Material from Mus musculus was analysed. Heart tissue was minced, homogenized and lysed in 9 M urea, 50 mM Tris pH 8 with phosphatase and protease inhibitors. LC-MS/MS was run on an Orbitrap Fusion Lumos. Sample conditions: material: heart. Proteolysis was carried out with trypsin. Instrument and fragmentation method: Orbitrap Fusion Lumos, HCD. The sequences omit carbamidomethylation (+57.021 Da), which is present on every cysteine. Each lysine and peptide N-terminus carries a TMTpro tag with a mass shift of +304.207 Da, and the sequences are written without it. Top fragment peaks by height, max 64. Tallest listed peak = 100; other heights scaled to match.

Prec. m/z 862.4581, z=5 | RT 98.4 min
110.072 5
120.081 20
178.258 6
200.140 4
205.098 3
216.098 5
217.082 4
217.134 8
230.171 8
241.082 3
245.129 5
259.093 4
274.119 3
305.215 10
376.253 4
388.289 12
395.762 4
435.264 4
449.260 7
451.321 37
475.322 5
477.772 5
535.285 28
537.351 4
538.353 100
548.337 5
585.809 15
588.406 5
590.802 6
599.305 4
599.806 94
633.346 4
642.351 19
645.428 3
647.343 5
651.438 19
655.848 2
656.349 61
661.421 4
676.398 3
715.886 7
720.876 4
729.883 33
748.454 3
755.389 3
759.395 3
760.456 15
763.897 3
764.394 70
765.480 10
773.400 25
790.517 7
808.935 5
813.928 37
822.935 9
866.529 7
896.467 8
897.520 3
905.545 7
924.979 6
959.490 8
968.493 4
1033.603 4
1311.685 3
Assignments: y1 +K 451.321; y2 +S 538.353; y3 +L 651.438; y4 +N 765.480; y5 +T 866.529; b1 +A 376.253; b2 +V 475.322; b3 +I 588.406; b4 +G 645.428; b5 +D 760.456; b6 +H 897.520; b6++ 449.260; b7++ +G 477.772; b8++ +D 535.285; b9++ +E 599.806; b10 +I 1311.685; b10++ 656.349; b11++ +F 729.883; b12++ +S 773.400; b13++ +V 822.935; b14++ +F 896.467; b15++ +G 924.979; b16++ +S 968.493; y4-NH3 748.454; b9-H2O++ 590.802; b10-H2O++ 647.343; b11-H2O++ 720.876; b12-H2O++ 764.394; b13-H2O++ 813.928; b16-H2O++ 959.490; internal-FG 205.098; internal-TN 216.098; internal-SE 217.082; internal-PF-CO 217.134; internal-EE-H2O 241.082; internal-PF 245.129; internal-EE 259.093; internal-KD 548.337; internal-LKD 661.421; internal-KDGA 676.398; internal-PFLK 790.517; internal-PFLKD 905.545; immonium H 110.072; immonium F 120.081; whole tag 305.215
ID: AVIGDHGDEIFSVFGSPFLKDGASEEETNLSK
Confidence: 99%
Alternative assignments: none in contention
Mods: only the fixed ones; Theoretical neutral mass: 4307.2419 Da; Error: +2.8 ppm; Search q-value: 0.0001; Source protein: Carboxylesterase 1D (Ces1d, Q8VCT4); Protein positions: 461-492; Organism: Mus musculus; Order taken from the database: P17-E27